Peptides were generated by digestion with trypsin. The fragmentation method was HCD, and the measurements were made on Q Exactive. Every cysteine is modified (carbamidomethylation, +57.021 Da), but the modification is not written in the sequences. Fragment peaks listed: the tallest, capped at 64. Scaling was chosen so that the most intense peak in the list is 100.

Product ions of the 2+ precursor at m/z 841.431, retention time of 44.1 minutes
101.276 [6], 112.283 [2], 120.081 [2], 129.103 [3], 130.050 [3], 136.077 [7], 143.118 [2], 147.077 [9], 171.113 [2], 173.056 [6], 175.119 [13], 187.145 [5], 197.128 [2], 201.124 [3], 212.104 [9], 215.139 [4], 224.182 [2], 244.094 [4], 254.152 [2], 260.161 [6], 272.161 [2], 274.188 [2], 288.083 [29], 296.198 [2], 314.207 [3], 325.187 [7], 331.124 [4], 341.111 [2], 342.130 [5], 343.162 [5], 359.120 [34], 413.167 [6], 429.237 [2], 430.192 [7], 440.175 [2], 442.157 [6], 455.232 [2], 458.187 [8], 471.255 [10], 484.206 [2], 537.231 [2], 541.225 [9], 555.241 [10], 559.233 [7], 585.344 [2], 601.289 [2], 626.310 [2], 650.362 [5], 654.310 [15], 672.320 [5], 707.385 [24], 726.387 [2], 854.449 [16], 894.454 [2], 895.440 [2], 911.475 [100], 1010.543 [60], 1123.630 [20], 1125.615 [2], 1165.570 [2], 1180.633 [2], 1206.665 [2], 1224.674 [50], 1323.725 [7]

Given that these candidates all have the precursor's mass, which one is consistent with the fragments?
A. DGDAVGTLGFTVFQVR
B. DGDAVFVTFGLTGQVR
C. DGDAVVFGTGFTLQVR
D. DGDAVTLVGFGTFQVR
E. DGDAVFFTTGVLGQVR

The answer is D.

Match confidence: 99%
What each peak is: 175.12 -> y1 +R, 274.19 -> y2 +V, 650.36 -> y5 +TFQ, 707.39 -> y6 +G, 854.45 -> y7 +F, 911.48 -> y8 +G, 1010.54 -> y9 +V, 1123.63 -> y10 +L, 1224.67 -> y11 +T, 173.06 -> b2 +DG, 288.08 -> b3 +D, 359.12 -> b4 +A, 458.19 -> b5 +V, 559.23 -> b6 +T, 672.32 -> b7 +L, 894.45 -> y8-NH3, 1206.67 -> y11-H2O, 341.11 -> b4-H2O, 440.18 -> b5-H2O, 541.23 -> b6-H2O, 654.31 -> b7-H2O, 331.12 -> a4, 430.19 -> a5, 143.12 -> int(AV-CO), 171.11 -> int(AV), 187.15 -> int(TL-CO), 197.13 -> int(TL-H2O), 201.12 -> int(VT), 215.14 -> int(TL), 244.09 -> int(GDA), 254.15 -> int(AVT-H2O), 272.16 -> int(AVT), 296.20 -> int(VTL-H2O), 314.21 -> int(VTL), 343.16 -> int(GDAV), 120.08 -> immonium F